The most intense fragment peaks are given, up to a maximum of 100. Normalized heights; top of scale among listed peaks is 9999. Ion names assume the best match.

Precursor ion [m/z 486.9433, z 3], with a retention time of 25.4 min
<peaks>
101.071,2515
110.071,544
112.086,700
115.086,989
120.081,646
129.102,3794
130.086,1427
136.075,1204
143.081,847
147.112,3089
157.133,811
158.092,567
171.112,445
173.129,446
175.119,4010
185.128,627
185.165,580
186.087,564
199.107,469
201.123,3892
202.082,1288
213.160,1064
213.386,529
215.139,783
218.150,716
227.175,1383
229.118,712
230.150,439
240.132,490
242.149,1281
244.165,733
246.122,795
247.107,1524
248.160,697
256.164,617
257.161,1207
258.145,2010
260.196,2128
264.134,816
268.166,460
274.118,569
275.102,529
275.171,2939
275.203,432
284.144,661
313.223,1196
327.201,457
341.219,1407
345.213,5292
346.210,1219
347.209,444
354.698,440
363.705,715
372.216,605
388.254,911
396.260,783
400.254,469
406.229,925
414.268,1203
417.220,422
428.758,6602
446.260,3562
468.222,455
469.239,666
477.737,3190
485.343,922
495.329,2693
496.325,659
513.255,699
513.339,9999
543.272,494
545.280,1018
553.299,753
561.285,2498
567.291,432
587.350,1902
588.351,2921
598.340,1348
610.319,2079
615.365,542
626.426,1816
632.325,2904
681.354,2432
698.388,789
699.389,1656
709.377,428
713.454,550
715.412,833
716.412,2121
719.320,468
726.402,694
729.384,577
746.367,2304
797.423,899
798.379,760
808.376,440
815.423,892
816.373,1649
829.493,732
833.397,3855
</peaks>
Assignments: 147.112 (y1 +K), 248.160 (y2 +T), 345.213 (y3 +P), 446.260 (y4 +T), 561.285 (y5 +D), 632.325 (y6 +A), 746.367 (y7 +N), 833.397 (y8 +S), 313.223 (b3 +KAI), 414.268 (b4 +T), 513.339 (b5 +V), 626.426 (b6 +I), 713.454 (b7 +S), 129.102 (y1-H2O), 130.086 (y1-NH3), 230.150 (y2-H2O), 327.201 (y3-H2O), 543.272 (y5-H2O), 816.373 (y8-NH3), 396.260 (b4-H2O), 495.329 (b5-H2O), 485.343 (a5)
Rank 1: KAITVISNADTPTK (high, 99%)
Modifications: none; Chemical formula: C63H111N17O22; Calculated mass: 1457.8090 Da; Error: -0.6 ppm; Intensity explained: 37%; Neutral mass: 1457.808 Da; Order taken from the database: K1-I3
Probable co-eluting peptide: AAIQGAIAGAK, charge 2, m/z 485.79; its peaks: 143.081 (b2), 218.150 (y2), 256.164 (b3), 275.171 (y3), 346.210 (y4), 587.350 (y7), 715.412 (y8)

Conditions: Sample source (organism): Maribacter sp. MAR_2009_72. Enzyme: trypsin. Spectra were acquired by HCD fragmentation; the instrument was Q Exactive HF.